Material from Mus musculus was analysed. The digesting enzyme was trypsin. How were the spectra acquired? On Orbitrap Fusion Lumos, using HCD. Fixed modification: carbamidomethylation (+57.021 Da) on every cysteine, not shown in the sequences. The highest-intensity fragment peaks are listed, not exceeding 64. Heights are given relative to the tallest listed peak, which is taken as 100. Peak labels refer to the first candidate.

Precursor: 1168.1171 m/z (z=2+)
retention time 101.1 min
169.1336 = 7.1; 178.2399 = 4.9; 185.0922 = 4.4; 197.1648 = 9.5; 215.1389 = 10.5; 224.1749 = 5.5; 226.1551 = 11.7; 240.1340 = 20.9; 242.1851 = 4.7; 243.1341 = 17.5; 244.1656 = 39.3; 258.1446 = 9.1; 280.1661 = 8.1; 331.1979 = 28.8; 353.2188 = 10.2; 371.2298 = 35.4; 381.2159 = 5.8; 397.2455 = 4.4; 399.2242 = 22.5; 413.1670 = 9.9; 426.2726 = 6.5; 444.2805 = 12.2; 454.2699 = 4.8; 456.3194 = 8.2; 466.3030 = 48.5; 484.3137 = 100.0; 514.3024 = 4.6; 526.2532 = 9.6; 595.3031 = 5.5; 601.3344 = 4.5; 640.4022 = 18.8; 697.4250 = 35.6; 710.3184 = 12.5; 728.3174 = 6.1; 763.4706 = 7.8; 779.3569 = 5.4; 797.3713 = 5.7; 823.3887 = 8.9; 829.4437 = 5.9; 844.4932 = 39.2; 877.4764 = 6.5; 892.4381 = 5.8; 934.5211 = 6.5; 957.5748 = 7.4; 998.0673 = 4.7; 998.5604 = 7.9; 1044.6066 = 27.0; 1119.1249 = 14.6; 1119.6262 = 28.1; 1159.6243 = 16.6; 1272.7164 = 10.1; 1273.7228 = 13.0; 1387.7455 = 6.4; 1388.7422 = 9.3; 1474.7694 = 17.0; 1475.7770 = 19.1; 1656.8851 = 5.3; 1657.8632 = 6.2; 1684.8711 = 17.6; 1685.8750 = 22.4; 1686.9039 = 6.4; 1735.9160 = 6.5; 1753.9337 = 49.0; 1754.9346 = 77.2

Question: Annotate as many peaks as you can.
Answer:
244.1656  y(2) +PK
331.1979  y(3) +S
444.2805  y(4) +L
640.4022  y(6) +PV
697.4250  y(7) +G
844.4932  y(8) +F
957.5748  y(9) +I
1044.6066  y(10) +S
1159.6243  y(11) +D
1272.7164  y(12) +L
1387.7455  y(13) +D
1474.7694  y(14) +S
243.1341  b(2) +IE
371.2298  b(3) +K
484.3137  b(4) +L
226.1551  y(2)-H2O
426.2726  y(4)-H2O
1656.8851  y(16)-H3PO4
1753.9337  y(17)-H3PO4
877.4764  y(17)-H3PO4++
998.0673  y(19)-H3PO4++
353.2188  b(3)-H2O
466.3030  b(4)-H2O
763.4706  b(7)-H3PO4
215.1389  a(2)
456.3194  a(4)
1119.1249  prec-H3PO4++
185.0922  SP internal
240.1340  EK-H2O internal
242.1851  KL internal
258.1446  EK internal
397.2455  PVLS internal
998.5604  y(19)-H3PO4++ isotope
1119.6262  prec-H3PO4++ isotope
1273.7228  y(12) isotope
1388.7422  y(13) isotope
1475.7770  y(14) isotope
1754.9346  y(17)-H3PO4 isotope

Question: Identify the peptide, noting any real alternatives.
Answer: IEKLPS(ph)ISDLDSIFGPVLSPK
Confidence: 95%
Close rivals: IEKLPSIS(ph)DLDSIFGPVLSPK (confidence 5%)

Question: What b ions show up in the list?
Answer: b2, b3 and b4.

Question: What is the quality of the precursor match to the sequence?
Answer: The m/z should be 1168.1135 in theory, so the error is +3.1 ppm.

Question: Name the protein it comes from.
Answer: SH3-containing GRB2-like protein 3-interacting protein 1 (Sgip1, Q8VD37), residues 282 to 302.

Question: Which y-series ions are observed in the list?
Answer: y2, y3, y4, y6, y7, y8, y9, y10, y11, y12, y13 and y14.